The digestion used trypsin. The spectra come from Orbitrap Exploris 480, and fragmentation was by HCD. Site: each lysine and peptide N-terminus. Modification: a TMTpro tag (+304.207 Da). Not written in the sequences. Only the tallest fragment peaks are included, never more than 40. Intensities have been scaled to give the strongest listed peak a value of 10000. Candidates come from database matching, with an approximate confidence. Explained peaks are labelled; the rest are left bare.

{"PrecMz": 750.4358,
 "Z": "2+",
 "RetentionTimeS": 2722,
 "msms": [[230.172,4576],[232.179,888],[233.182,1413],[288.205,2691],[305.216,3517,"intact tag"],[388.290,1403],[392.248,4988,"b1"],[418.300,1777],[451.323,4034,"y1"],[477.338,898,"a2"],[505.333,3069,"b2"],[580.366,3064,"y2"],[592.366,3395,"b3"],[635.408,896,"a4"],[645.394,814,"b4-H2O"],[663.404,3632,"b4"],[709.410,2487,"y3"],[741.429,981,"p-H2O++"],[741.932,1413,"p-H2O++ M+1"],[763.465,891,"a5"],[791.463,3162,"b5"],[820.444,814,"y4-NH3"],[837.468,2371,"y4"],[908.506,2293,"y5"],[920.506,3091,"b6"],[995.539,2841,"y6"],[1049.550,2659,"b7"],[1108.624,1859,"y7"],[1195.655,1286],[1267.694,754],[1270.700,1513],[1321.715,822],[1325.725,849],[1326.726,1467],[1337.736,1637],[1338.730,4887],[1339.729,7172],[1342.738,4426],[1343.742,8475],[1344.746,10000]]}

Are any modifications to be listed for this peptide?
Negative.

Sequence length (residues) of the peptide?
It has 8 residues.

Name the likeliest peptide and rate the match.
SLSAQEEK
Confidence in the match: 99%

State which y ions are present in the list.
y1, y2, y3, y4, y5, y6 and y7.

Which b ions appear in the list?
b1, b2, b3, b4, b5, b6 and b7.